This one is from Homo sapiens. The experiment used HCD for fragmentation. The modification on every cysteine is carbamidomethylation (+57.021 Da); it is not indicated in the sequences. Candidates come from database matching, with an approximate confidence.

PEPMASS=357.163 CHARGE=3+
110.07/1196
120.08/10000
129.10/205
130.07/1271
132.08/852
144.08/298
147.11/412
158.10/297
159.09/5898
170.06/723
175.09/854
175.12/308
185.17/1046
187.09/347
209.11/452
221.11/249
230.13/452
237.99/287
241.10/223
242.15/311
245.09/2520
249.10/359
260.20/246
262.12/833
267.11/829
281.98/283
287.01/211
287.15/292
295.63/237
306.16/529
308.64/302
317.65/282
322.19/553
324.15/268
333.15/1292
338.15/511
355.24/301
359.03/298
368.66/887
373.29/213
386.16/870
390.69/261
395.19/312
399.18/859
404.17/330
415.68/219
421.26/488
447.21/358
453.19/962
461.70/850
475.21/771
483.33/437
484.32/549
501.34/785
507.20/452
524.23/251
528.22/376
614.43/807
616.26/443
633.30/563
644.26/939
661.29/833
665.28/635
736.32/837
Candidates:
1. FWAHEHWG [0.99]
Modified residues: none
Matched intensity: 59%
Cleavages seen: 6 of 7
Precursor neutral mass: 1068.467 Da
Fragment ions:
imm(F): 120.08
imm(W): 159.09
y5^2+: 333.15
imm(H): 110.07
int EHW: 453.19
y6^2+: 368.66
int HEH-H2O: 386.16
y3: 399.18
y7^2+: 461.70
y6: 736.32
y2: 262.12
int HE: 267.11
int AHEH: 475.21
y5: 665.28
a2: 306.16
int AHE: 338.15
int AH: 209.11
y4: 528.22
int HE-H2O: 249.10
int HEH: 404.17
int WAH: 395.19
int HW: 324.15
int WAHE: 524.23